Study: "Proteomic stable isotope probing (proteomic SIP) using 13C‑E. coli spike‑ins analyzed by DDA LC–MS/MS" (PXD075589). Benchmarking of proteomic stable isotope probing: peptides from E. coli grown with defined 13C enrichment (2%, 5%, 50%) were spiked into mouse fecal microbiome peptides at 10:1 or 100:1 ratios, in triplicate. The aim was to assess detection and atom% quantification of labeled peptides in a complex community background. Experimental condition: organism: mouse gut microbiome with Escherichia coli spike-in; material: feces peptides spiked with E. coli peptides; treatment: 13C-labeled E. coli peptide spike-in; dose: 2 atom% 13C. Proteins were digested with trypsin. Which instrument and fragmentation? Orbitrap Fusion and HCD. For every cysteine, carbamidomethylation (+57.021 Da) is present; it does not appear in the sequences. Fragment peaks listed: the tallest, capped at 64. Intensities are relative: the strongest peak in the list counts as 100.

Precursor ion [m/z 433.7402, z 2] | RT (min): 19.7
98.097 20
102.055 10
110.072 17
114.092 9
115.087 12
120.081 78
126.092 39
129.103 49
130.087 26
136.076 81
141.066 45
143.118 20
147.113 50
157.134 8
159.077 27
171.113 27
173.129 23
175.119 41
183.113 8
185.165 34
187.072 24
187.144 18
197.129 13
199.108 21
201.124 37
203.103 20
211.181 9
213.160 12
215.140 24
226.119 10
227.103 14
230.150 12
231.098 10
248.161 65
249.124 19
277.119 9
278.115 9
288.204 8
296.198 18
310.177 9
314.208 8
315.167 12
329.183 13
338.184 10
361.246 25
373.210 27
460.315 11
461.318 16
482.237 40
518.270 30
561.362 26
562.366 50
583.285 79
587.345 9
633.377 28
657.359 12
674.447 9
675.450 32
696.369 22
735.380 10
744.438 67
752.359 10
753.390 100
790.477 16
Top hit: IGLTGSYR
Assignment confidence: 99%
Modified residues: none
Explained intensity: 27%
Cleavages seen: 6 of 7
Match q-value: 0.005
Measured neutral mass: 865.466 Da
Specificity: one end was not made by the enzyme
Order taken from the database: G5-S6
Peak identities:
imm(Y): 136.076
a2: 143.118
b2: 171.113
y1: 175.119
int GLTG: 329.183
y2: 338.184
y4: 482.237
y5: 583.285
y6: 696.369
y7-18: 735.380
y7: 753.390